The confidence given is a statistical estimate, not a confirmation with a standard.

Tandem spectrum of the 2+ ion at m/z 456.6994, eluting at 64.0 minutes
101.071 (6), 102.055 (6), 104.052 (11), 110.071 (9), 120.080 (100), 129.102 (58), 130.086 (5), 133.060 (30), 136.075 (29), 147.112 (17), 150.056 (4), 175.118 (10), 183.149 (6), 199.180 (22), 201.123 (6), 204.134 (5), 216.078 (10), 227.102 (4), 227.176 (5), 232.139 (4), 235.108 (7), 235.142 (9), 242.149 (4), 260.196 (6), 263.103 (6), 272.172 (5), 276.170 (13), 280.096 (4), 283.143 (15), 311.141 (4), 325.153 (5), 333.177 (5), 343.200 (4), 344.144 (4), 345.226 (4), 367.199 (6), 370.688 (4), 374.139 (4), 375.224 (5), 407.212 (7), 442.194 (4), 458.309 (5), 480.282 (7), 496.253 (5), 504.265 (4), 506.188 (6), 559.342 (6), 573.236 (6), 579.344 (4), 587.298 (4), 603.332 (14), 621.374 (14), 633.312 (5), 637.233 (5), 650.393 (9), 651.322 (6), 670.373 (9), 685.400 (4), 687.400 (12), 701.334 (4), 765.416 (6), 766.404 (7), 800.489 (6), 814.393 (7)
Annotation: y1 +N at 133.060; y2 +M(+15.99) at 280.096; y4 +PE at 506.188; y5 +M at 637.233; b2 +FK at 276.170; b3 +M at 407.212; b4 +P at 504.265; b5 +E at 633.312; y4-CH4SO at 442.194; y5-CH4SO at 573.236; int(PEM(+15.99)) at 374.139; imm E at 102.055; imm M at 104.052; imm F at 120.080
Rank 1: FKMPEM(+15.99)N
P(correct): 95%
Competing matches: none close
Formula: C39H61N9O12S2
Calculated monoisotopic mass: 911.3881 Da
Error: -4.2 ppm
Share of listed intensity explained: 33%
Bonds covered: 5 of 6
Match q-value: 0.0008
Order not shown by the fragments: F1-K2

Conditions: The sample comes from Cricetulus griseus. Sample details: strain: CHO-K1 (monoclonal antibody producing); material: cells; medium: SFM-II; treatment: temperature shift to 31 °C. Protein digestion was performed with trypsin. Fragmentation was carried out by HCD, with Orbitrap Eclipse as the instrument.